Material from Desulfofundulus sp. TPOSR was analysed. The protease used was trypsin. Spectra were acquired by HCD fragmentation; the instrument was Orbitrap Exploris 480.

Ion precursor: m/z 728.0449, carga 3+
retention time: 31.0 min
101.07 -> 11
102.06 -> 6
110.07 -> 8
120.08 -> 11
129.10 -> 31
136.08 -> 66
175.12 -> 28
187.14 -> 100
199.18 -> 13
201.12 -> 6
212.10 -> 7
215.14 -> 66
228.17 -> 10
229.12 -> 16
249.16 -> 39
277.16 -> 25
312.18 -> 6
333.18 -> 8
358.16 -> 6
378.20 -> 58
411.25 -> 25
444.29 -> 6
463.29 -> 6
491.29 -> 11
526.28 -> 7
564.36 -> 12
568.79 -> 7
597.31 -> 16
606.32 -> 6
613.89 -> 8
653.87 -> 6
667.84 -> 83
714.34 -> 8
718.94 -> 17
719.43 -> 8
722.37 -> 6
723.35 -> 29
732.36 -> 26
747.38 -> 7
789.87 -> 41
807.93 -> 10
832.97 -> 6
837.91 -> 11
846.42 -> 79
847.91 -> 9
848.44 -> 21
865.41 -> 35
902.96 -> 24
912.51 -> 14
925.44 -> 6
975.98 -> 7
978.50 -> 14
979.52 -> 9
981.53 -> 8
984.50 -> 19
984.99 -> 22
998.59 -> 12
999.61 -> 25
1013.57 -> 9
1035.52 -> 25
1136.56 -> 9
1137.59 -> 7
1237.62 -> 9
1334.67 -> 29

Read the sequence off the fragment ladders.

For precursor m/z 728.0449 and charge 3+: neutral mass 2181.113 Da.

The y ions, taken from the C-terminus, build up from water plus a proton (19.018):
y1 175.12: +156.10 = R
y2 312.18: +137.06 = H
y3 411.25: +99.07 = V
y4 526.28: +115.03 = D
y5 597.31: +71.03 = A
y7 865.41: +268.10 = perhaps H + M (order unknown)
y8 978.50: +113.09 = L/I
y9 1035.52: +57.02 = G
y10 1136.56: +101.04 = T
y11 1237.62: +101.06 = T
y12 1334.67: +97.05 = P
Subtract the last y ion from the whole peptide (MH+): 847.45 = an open gap

b ions read from the N-terminal end; the starting point is a proton (1.007):
b2 215.14: +214.13 = perhaps L/I + T (order unknown)
b3 378.20: +163.06 = Y
b4 491.29: +113.09 = L/I
b(n) 848.44: +357.15 = an open gap

Together the steps give [gap 214.13]YL[gap 357.15]PTTGL[gap 268.10]ADVHR, with each open stretch written as its mass. Any L could be I.

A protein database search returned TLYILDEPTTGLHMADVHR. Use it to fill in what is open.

214.13 Da is TL, whose residues add up to 214.132.
357.15 Da is LDE, whose residues add up to 357.154.
268.10 Da is HM, whose residues add up to 268.099.
Its calculated mass is 2181.089 Da, and the precursor gives 2181.113.

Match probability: 90%
Matched peaks: [(102.06, "imm. E"), (110.07, "imm. H"), (136.08, "imm. Y"), (175.12, "y_1"), (187.14, "a_2"), (201.12, "internal LD-CO"), (215.14, "b_2"), (229.12, "internal LD"), (249.16, "internal LY-CO"), (277.16, "internal LY"), (312.18, "y_2"), (358.16, "internal LDE"), (378.20, "b_3"), (411.25, "y_3"), (463.29, "a_4"), (491.29, "b_4"), (526.28, "y_4"), (568.79, "y_10(2+)"), (597.31, "y_5"), (667.84, "y_12(2+)"), (723.35, "y_13-H2O(2+)"), (732.36, "y_13(2+)"), (789.87, "y_14(2+)"), (846.42, "y_15(2+)"), (848.44, "b_7"), (865.41, "y_7"), (902.96, "y_16(2+)"), (975.98, "y_17-NH3(2+)"), (978.50, "y_8"), (984.50, "y_17(2+)"), (1035.52, "y_9"), (1136.56, "y_10"), (1237.62, "y_11"), (1334.67, "y_12")]